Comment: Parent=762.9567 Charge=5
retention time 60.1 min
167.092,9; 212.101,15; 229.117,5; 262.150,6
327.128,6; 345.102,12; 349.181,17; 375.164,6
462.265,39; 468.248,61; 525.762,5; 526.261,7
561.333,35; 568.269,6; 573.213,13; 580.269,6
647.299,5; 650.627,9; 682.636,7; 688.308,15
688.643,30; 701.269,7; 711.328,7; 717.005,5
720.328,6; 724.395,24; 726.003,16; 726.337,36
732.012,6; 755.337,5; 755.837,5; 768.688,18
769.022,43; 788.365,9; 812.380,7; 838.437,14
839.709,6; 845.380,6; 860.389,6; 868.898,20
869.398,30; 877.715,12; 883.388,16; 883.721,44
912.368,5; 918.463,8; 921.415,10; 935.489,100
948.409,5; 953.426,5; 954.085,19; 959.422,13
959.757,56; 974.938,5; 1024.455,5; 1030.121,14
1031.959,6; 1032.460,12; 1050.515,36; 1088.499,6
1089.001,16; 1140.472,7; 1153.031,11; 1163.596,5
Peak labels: 262.150 is y2; 349.181 is y3; 462.265 is y4; 561.333 is y5; 724.395 is y6; 838.437 is y7; 935.489 is y8; 468.248 is y8^2+; 1050.515 is y9; 525.762 is y9^2+; 1163.596 is y10; 647.299 is b11^2+; 755.337 is b13^2+; 868.898 is b15^2+; 974.938 is b17^2+; 1031.959 is b18^2+; 688.308 is b18^3+; 1088.499 is b19^2+; 726.003 is b19^3+; 768.688 is b20^3+; 883.388 is b24^3+; 959.422 is b26^3+; 918.463 is y8-17; 860.389 is b15-17^2+; 167.092 is a1; 212.101 is int. NP; 229.117 is int. DL; 327.128 is int. NPD; 345.102 is int. GGDD; 375.164 is int. PNY; 568.269 is int. PDNLQ; 688.643 is b18^3+ isotope; 726.337 is b19^3+ isotope; 755.837 is b13^2+ isotope; 769.022 is b20^3+ isotope; 869.398 is b15^2+ isotope; 883.721 is b24^3+ isotope; 1032.460 is b18^2+ isotope
Best hit: (cam)-HGGYKPSDEHKTDLNPDNLQGGDDLDPNYVLSSR
P(correct): 0.10
Competing matches: HGGYKPSDEH(cam)KTDLNPDNLQGGDDLDPNYVLSSR, 0.05; H(cam)GGYKPSDEHKTDLNPDNLQGGDDLDPNYVLSSR, 0.05
The fragments leave the site open.

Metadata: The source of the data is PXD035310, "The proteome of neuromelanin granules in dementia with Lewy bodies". The specimen is from Homo sapiens. The protease here was trypsin. Spectra were acquired by HCD fragmentation; the instrument was Orbitrap Fusion Lumos.